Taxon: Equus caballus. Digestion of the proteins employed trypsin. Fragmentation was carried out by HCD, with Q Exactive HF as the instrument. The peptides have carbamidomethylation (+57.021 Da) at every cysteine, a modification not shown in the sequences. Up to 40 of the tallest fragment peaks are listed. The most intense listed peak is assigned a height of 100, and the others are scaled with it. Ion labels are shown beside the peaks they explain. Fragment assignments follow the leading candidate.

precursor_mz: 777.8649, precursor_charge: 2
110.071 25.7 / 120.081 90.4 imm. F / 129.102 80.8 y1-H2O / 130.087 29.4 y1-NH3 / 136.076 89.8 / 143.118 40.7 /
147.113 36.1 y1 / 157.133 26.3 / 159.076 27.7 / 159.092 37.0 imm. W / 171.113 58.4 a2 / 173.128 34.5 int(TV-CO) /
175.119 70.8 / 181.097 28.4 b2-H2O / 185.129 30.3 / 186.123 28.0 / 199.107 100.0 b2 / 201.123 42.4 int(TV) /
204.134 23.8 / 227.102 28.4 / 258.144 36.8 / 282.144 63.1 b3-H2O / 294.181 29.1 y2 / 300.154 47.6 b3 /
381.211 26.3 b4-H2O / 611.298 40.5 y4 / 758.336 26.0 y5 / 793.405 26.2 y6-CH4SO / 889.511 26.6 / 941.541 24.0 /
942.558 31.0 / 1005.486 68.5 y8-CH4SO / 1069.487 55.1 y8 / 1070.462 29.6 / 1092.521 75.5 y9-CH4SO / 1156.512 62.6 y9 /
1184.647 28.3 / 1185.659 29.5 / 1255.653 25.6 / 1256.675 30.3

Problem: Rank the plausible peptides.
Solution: TPTVSPDVM[+15.9949]WMFK
Certainty: 0.85

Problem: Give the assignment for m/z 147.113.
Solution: For m/z 147.113, the assignment is y1: the last residue (K), charge 1+.

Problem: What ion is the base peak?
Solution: The signal at m/z 199.107 is annotated b2: the first 2 residues (TP), charge 1+.

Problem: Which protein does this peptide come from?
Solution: Uterocalin (Q28388), residues 141 to 153; it is shared, with other genes numbering 3.

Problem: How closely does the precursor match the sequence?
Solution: Calculated m/z 777.8702 implies an error of -6.8 ppm.